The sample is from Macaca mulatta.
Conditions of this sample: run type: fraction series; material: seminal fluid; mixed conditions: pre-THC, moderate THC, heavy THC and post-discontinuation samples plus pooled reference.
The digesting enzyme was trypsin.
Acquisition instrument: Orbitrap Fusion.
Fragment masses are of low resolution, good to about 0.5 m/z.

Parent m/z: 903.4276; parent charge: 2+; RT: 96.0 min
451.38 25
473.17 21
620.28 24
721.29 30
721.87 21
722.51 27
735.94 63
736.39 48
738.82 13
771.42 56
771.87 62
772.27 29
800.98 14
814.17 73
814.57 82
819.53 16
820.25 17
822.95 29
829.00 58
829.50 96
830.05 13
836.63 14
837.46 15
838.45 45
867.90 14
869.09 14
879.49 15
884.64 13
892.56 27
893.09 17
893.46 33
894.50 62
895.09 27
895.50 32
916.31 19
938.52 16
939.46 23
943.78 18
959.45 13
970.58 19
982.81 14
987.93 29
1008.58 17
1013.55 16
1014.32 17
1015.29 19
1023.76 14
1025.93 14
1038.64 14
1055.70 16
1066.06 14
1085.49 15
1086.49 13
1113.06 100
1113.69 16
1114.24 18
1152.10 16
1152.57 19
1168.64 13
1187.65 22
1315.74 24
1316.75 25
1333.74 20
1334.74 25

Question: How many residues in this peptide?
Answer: 13 residues.

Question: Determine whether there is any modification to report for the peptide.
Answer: Yes, report a TMTpro tag on the N-terminus.

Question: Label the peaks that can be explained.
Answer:
y4 473.17
y6 +TF 721.29
b5 837.46
b6 +T 938.52
b7 +F 1085.49
b9 +TF 1333.74
b10(2+) +H 735.94
b11(2+) +A 771.42
b12(2+) +D 829.00
b5-H2O 819.53
b8-H2O 1168.64
b9-H2O 1315.74
y5 or b3-NH3 620.28
prec-H2O(2+) 894.50
b7+i 1086.49

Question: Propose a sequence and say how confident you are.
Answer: [TMTpro]-AFNAETFTFHADM, 99%